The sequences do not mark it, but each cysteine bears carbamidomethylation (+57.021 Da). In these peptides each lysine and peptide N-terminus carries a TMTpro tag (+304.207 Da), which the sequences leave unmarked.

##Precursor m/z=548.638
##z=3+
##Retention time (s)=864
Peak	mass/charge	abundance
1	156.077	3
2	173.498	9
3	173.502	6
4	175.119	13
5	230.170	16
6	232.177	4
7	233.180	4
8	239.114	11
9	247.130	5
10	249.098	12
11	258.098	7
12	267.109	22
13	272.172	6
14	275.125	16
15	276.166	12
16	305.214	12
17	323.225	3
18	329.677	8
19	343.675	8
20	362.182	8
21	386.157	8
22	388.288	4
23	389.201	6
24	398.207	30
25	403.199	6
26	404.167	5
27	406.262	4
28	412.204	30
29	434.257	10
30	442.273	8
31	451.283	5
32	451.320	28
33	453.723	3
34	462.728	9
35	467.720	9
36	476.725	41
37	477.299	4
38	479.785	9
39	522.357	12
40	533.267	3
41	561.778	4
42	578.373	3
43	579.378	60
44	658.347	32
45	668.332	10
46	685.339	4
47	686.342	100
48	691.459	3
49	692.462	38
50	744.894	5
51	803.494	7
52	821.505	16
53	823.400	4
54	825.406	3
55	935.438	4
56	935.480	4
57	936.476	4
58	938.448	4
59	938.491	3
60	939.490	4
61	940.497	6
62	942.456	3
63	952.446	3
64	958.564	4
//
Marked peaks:
b3 686.342
y3 579.378
b5++ 476.725
y4 692.462
a3 658.347
b4++ 412.204
y1 451.320
int HE 267.109
y5 821.505
int HH 275.125
y2 522.357
int HE-H2O 249.098
whole tag 305.214
int HE-CO 239.114
b3-H2O 668.332
b1 434.257
b5-H2O++ 467.720
y6++ 479.785
b3++ 343.675
int HHE-H2O 386.157
y5-H2O 803.494
b4-H2O++ 403.199
int HHE 404.167
int HH-CO 247.130
b7++ 561.778
a1 406.262
b4 823.400
y6 958.564
b6++ 533.267
b5 952.446
Match: EDHHEIGAK (99%)
PTMs: only the fixed ones
Calculated mass: 1642.8924 Da
Intensity explained: 71%
Bonds covered: 7 of 8
Source protein: Torsin-1A-interacting protein 2 (Tor1aip2, Q6P752)
Location: 62-70
Measured neutral mass: 1642.892 Da

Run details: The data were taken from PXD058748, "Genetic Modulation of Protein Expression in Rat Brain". Origin (species): Rattus norvegicus. The peptides result from digestion with trypsin. MS2 spectra: HCD, acquired on Orbitrap Fusion.